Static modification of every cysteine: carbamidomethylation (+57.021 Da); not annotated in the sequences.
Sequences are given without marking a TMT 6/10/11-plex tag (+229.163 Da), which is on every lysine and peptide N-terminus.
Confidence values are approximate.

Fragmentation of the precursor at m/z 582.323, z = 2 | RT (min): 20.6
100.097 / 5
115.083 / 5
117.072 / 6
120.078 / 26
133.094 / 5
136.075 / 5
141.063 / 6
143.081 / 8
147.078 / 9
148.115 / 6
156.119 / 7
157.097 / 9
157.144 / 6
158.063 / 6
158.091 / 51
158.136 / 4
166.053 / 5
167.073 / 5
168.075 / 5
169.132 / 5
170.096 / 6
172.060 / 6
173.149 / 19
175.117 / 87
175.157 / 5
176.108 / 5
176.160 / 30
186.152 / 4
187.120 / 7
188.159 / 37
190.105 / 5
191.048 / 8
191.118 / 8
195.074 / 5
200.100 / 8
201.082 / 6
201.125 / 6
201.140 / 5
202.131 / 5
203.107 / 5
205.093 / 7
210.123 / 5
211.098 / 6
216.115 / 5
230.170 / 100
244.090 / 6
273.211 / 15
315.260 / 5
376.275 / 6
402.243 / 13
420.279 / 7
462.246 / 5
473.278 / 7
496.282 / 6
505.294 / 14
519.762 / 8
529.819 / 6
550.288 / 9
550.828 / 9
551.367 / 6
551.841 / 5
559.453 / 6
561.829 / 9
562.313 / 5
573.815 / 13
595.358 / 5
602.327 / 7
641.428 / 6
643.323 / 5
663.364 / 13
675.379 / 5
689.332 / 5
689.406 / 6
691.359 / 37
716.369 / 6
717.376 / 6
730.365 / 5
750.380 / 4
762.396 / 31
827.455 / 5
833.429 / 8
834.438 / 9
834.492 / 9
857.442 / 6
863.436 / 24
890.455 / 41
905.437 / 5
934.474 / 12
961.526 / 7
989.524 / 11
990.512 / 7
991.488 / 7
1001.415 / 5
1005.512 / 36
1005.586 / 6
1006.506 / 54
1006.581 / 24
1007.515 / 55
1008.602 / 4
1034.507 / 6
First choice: AFGGEAAGVR
Match confidence: 99%
Elemental formula: C48[13C]4H83N14[15N]O15 | Calculated mass: 1162.6298 Da | Explained intensity: 44% | Backbone bonds with an ion: 9 of 9 | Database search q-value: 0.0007 | Order taken from the database: none
Marked peaks: 175.117 (y1), 402.243 (y4), 473.278 (y5), 602.327 (y6), 716.369 (y8), 863.436 (y9), 505.294 (b3), 562.313 (b4), 691.359 (b5), 762.396 (b6), 833.429 (b7), 890.455 (b8), 989.524 (b9), 158.091 (y1-NH3), 273.211 (a1), 420.279 (a2), 663.364 (a5), 961.526 (a9), 573.815 (prec-NH3^2), 200.100 (AAG internal), 244.090 (GGE internal), 120.078 (F immonium), 230.170 (cleaved tag)

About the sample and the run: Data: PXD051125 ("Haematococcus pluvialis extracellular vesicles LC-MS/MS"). Recorded for this sample: organism: Haematococcus pluvialis; material: extracellular vesicles from culture medium; treatment: high light (350 µmol/m2/s) and sodium acetate (45 mM) stress; extract: exosome protein extraction kit, tryptic peptides; method: TMT labelling, HPLC fractionation, LC-MS/MS. The proteins underwent trypsin digestion.